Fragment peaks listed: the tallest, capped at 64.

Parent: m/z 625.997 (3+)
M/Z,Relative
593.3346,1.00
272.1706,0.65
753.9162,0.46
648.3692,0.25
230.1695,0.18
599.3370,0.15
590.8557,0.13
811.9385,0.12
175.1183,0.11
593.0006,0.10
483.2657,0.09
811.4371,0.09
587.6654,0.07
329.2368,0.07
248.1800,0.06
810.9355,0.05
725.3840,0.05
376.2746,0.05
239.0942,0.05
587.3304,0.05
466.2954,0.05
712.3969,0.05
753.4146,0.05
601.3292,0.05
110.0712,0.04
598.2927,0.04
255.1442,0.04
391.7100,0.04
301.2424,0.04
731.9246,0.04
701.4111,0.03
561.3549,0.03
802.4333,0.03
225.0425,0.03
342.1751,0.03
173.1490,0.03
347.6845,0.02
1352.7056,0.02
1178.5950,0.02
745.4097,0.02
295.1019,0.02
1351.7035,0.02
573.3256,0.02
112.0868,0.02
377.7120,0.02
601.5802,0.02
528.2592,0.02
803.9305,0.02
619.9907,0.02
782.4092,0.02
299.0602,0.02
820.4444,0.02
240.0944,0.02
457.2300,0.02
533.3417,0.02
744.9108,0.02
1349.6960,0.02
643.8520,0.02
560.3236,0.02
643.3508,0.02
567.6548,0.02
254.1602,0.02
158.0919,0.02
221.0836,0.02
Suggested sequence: (tmt)-VHIK(tmt)EDDQT(ph)PR, probability 99%
Mods: a TMT 6/10/11-plex tag on the N-terminus, a TMT 6/10/11-plex tag on K4 and phosphorylation on T9 | Elemental formula: C72[13C]8H133N20[15N]2O27P | Theoretical neutral mass: 1874.9657 Da | Share of listed intensity explained: 68% | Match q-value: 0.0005 | Protein match: Aprataxin and PNK-like factor isoform X1 (aplf, A0AC58JG32) | Protein positions: 99-109 | Observed mass: 1874.969 Da
Matched peaks:
y1 175.1183
y2 272.1706
b1 329.2368
b2 466.2954
b5++ 533.3417
b6++ 590.8557
b7++ 648.3692
b8++ 712.3969
y1-NH3 158.0919
y2-H2O 254.1602
y2-NH3 255.1442
y4-H3PO4 483.2657
y5-H3PO4 598.2927
y10-H3PO4++ 725.3840
b9-H3PO4++ 753.9162
a1 301.2424
prec-H3PO4+++ 593.3346
prec-H2O+++ 619.9907
H immonium 110.0712
R-NH3 immonium 112.0868
whole tag 230.1695

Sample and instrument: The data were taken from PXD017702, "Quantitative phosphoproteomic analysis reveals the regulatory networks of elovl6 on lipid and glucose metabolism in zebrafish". The sample comes from Danio rerio. Sample conditions: material: liver; extract: IMAC phosphopeptide enrichment; tmt mix: wild type and elovl6 knockout livers. Proteins were cut into peptides with trypsin. Fragmentation was carried out by HCD, with Q Exactive Plus as the instrument.